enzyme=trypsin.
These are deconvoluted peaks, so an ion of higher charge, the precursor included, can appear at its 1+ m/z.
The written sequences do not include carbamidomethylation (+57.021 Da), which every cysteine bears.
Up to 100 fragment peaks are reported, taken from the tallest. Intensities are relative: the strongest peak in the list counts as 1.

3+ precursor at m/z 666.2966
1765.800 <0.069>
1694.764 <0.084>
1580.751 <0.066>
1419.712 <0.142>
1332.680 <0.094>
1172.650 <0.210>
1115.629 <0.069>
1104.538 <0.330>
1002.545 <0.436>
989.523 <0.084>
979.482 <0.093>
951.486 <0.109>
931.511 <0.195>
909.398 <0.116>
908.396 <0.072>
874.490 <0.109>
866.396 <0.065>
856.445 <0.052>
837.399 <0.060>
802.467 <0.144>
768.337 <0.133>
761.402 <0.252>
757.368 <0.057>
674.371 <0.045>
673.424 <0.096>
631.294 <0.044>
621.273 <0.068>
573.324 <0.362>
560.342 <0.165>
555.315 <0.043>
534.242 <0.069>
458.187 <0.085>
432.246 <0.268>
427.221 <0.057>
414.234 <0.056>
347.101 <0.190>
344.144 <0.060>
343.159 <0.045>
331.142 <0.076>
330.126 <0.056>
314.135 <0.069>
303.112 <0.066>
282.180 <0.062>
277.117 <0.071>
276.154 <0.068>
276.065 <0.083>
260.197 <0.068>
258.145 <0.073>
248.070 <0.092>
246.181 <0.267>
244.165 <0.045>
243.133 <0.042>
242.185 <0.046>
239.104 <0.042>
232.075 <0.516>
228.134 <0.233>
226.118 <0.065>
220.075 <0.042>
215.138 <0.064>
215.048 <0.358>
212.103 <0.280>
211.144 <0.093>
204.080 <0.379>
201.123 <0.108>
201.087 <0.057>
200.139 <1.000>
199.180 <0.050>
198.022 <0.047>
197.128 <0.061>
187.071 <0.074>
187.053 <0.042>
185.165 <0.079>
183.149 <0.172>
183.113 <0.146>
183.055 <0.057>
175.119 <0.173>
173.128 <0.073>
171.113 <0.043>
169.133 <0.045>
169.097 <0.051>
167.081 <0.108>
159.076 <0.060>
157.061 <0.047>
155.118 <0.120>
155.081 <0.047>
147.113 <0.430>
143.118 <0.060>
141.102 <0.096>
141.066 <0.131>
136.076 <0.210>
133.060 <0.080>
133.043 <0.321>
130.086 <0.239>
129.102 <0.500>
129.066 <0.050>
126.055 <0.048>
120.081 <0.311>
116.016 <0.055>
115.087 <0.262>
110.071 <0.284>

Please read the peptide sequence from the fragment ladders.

With a charge of 3+, the precursor at m/z 666.2966 amounts to 1995.868 Da as a neutral molecule.

In the y series, reading runs from the C-terminus and begins at water plus a proton (19.018):
y1 147.113: +128.095 = K
y2 246.181: +99.068 = V
y? 432.246: +186.065 = maybe W, or A + D, or E + G; order not shown
y? 560.342: +128.096 = K
y? 673.424: +113.082 = L/I
y? 802.467: +129.043 = E
y? 931.511: +129.044 = E
y? 1002.545: +71.034 = A
y? 1115.629: +113.084 = L/I
y? 1172.650: +57.021 = G
y? 1332.680: +160.030 = C(+57.02)
y? 1419.712: +87.032 = S
y? 1694.764: +275.052 = maybe C(+57.02) + D; order not shown
y? 1765.800: +71.036 = A
Gap from the last y ion to MH+: 231.08 = maybe A + C(+57.02); order not shown

Reading the b ions from the N-terminus, with a proton (1.007) as the start:
b2 232.075: +231.068 = maybe A + C(+57.02); order not shown
b3 303.112: +71.037 = A

Combined: <gap 231.068>A<gap 275.052>SCGLAEELK<gap 186.065>VK. These steps give only the mass of each gap. L is written for L/I.

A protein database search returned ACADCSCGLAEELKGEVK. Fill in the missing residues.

231.068 = AC[Carbamidomethyl] (calculated 231.068)
275.052 = DC[Carbamidomethyl] (calculated 275.058)
186.065 = GE (calculated 186.064)
Calculated mass 1995.870 Da; observed 1995.868 Da.

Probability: 99%
Marked peaks: 232.075: b2 | 129.102: y1-18 | 1002.545: y9 | 147.113: y1 | 204.080: a2 | 133.043: immonium C(cam) | 432.246: y4 | 246.181: y2 | 130.086: y1-17 | 1172.650: y11 | 931.511: y8 | 347.101: CAD internal | 560.342: y5 | 802.467: y7 | 1419.712: y13 | 673.424: y6 | 1332.680: y12 | 1694.764: y15 | 331.142: CGL internal | 1765.800: y16 | 1115.629: y10 | 303.112: b3 | 414.234: y4-18